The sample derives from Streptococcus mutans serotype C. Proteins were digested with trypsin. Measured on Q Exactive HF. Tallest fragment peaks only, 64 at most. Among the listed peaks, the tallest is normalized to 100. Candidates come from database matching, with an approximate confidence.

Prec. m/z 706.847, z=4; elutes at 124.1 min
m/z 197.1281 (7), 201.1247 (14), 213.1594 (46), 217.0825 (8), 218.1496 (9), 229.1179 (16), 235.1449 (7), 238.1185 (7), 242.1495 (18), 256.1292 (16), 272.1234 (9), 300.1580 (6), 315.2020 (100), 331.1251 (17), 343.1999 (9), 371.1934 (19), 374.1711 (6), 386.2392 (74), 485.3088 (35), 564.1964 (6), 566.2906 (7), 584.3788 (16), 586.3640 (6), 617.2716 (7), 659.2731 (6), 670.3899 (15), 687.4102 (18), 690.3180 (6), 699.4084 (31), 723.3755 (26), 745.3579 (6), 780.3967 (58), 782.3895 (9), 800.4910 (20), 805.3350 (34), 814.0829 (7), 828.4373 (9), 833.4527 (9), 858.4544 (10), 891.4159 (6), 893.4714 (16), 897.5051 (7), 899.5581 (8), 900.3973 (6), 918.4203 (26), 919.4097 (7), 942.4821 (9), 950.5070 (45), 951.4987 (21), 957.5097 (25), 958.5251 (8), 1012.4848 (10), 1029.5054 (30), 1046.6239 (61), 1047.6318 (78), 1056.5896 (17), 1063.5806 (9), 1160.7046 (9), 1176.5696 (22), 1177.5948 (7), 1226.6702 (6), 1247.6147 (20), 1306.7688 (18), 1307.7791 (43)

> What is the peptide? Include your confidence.
AGLEGFDDIFTGPSAVAFSNEDVVAPAK, 99%

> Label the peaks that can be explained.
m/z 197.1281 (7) unassigned, 201.1247 (14) y_2-NH3, 213.1594 (46) unassigned, 217.0825 (8) unassigned, 218.1496 (9) y_2, 229.1179 (16) unassigned, 235.1449 (7) unassigned, 238.1185 (7) int TGP-H2O, 242.1495 (18) b_3, 256.1292 (16) int TGP, 272.1234 (9) unassigned, 300.1580 (6) unassigned, 315.2020 (100) y_3, 331.1251 (17) int SNE, 343.1999 (9) a_4, 371.1934 (19) b_4, 374.1711 (6) unassigned, 386.2392 (74) y_4, 485.3088 (35) y_5, 564.1964 (6) unassigned, 566.2906 (7) unassigned, 584.3788 (16) y_6, 586.3640 (6) unassigned, 617.2716 (7) unassigned, 659.2731 (6) unassigned, 670.3899 (15) unassigned, 687.4102 (18) unassigned, 690.3180 (6) b_7, 699.4084 (31) y_7, 723.3755 (26) unassigned, 745.3579 (6) unassigned, 780.3967 (58) unassigned, 782.3895 (9) unassigned, 800.4910 (20) unassigned, 805.3350 (34) b_8, 814.0829 (7) unassigned, 828.4373 (9) y_8, 833.4527 (9) unassigned, 858.4544 (10) unassigned, 891.4159 (6) unassigned, 893.4714 (16) unassigned, 897.5051 (7) unassigned, 899.5581 (8) unassigned, 900.3973 (6) b_9-H2O, 918.4203 (26) b_9, 919.4097 (7) unassigned, 942.4821 (9) y_9, 950.5070 (45) unassigned, 951.4987 (21) unassigned, 957.5097 (25) unassigned, 958.5251 (8) unassigned, 1012.4848 (10) y_10-NH3, 1029.5054 (30) y_10, 1046.6239 (61) unassigned, 1047.6318 (78) unassigned, 1056.5896 (17) unassigned, 1063.5806 (9) unassigned, 1160.7046 (9) unassigned, 1176.5696 (22) y_11, 1177.5948 (7) unassigned, 1226.6702 (6) unassigned, 1247.6147 (20) y_12, 1306.7688 (18) unassigned, 1307.7791 (43) unassigned

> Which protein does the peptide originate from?
Large ribosomal subunit protein uL10 (rplJ, Q8DUH2), residues 68 to 95.

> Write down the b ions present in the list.
b3, b4, b7, b8 and b9.